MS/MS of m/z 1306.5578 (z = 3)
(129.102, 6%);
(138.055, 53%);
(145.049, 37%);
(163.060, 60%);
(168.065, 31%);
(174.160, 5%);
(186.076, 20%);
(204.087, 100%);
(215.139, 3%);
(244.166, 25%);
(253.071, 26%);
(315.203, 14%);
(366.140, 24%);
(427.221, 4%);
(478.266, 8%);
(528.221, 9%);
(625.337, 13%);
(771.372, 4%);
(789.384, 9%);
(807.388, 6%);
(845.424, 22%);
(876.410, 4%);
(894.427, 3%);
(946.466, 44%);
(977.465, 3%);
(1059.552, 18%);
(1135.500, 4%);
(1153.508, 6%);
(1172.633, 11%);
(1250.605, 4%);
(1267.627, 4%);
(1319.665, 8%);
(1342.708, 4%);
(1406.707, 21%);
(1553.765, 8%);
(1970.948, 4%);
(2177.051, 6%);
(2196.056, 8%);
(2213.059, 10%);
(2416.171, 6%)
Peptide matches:
1. EITTTN[+1702.5813]FSM[+15.9949]LITGYFYAPK at M+2 [90%]
PTMs: an N-glycan of composition HexNAc2Hex8 on N6 and oxidation on M9
Chemical formula: C167H259N23O81S
Matched intensity: 75%
Cleavages seen: 12 of 18
Measured neutral mass: 3916.652 Da (M+2 peak)
Order not fixed by the main ion series: E1-I2, T3-N6, G13-Y14, P18-K19
Explained peaks:
204.087: HexNAc oxonium
138.055: HexNAc fragment oxonium
946.466: y(8)
168.065: HexNAc-2H2O oxonium
244.166: y(2)
366.140: HexHexNAc oxonium
845.424: y(7)
1406.707: y(12)
186.076: HexNAc-H2O oxonium
1059.552: y(9)
315.203: y(3)
625.337: y(5)
1172.633: y(10)
2213.059: Y0
789.384: b(7)-18
1553.765: y(13)
1319.665: y(11)
478.266: y(4)
129.102: y(1)-18
2416.171: Y1
807.388: b(7)
771.372: y(6)-17
1342.708: y(12)-64
1970.948: y(17)
1250.605: b(11)-17
1267.627: b(11)
876.410: b(8)-18
427.221: b(4)-18
977.465: y(17)-17^2
215.139: a(2)
894.427: b(8)

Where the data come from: The digesting enzyme was trypsin.